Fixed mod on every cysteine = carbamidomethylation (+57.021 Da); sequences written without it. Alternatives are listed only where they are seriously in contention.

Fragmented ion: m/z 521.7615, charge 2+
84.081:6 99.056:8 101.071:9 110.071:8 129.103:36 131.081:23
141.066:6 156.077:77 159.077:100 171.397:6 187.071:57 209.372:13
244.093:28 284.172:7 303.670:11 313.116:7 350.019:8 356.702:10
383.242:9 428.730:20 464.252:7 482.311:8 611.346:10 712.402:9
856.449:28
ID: DAGSTEVVKH - 0.99
Modified residues: none
Mass error: -0.6 ppm
Bonds covered: 9 of 9
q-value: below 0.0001
Observed mass: 1041.508 Da
Order taken from the database: none
Assignments:
84.081:6[imm K-NH3] 99.056:8[?] 101.071:9[?] 110.071:8[imm H] 129.103:36[?] 131.081:23[?]
141.066:6[?] 156.077:77[y1] 159.077:100[a2] 171.397:6[?] 187.071:57[b2] 209.372:13[?]
244.093:28[b3] 284.172:7[y2] 303.670:11[?] 313.116:7[b4-H2O] 350.019:8[?] 356.702:10[y6(2+)]
383.242:9[y3] 428.730:20[y8(2+)] 464.252:7[y9(2+)] 482.311:8[y4] 611.346:10[y5] 712.402:9[y6]
856.449:28[y8]

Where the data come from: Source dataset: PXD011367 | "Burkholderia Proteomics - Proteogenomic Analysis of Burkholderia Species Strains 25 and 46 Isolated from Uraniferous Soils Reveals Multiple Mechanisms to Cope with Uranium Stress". Sample organism: Burkholderia sp. H5.7(2011). Conditions of this sample: strain: SRS-46; genome: SAMN08567954; material: cells; treatment: uranyl nitrate; dose: 1000 µM uranium; time: 1 day; medium: 4 M medium with 0.04% yeast extract. Digestion protease: trypsin. Instrument used: Q Exactive.